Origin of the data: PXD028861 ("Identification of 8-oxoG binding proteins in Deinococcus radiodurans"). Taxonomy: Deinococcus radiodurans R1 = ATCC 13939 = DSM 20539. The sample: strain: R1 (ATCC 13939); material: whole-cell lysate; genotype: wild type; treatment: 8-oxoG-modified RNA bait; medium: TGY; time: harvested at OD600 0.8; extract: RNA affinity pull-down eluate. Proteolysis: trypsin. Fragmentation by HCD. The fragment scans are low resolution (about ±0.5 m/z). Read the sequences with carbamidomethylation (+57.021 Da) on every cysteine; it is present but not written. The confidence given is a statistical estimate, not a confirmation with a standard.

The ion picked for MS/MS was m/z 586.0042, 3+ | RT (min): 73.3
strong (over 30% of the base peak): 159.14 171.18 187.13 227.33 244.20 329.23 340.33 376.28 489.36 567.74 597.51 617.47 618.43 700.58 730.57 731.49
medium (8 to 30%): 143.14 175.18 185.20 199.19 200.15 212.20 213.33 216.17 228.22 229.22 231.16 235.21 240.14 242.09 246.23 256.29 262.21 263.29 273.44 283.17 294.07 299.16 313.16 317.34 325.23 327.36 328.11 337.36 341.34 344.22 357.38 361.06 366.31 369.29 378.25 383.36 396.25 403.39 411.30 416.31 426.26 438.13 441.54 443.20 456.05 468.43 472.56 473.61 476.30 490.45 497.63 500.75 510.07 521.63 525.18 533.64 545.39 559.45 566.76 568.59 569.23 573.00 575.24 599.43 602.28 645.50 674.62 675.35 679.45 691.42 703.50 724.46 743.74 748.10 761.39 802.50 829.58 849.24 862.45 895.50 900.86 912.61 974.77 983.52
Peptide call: SVGLPGLGTLSVKETAAR, probability 99%
Elemental formula: C76H134N22O25
Calculated monoisotopic mass: 1754.9890 Da
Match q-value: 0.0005
From protein: DNA-binding protein HU (hup, Q9RZ89)
Measured neutral mass: 1754.991 Da
Order not shown by the fragments: S1-V2, P5-L10, S11-V12, K13-T15
Identified fragments: 175.18 -> y1 +R, 246.23 -> y2 +A, 317.34 -> y3 +A, 675.35 -> y6 +KET, 700.58 -> y14++, 187.13 -> b2 +SV, 244.20 -> b3 +G, 357.38 -> b4 +L, 895.50 -> b10, 159.14 -> a2, 216.17 -> a3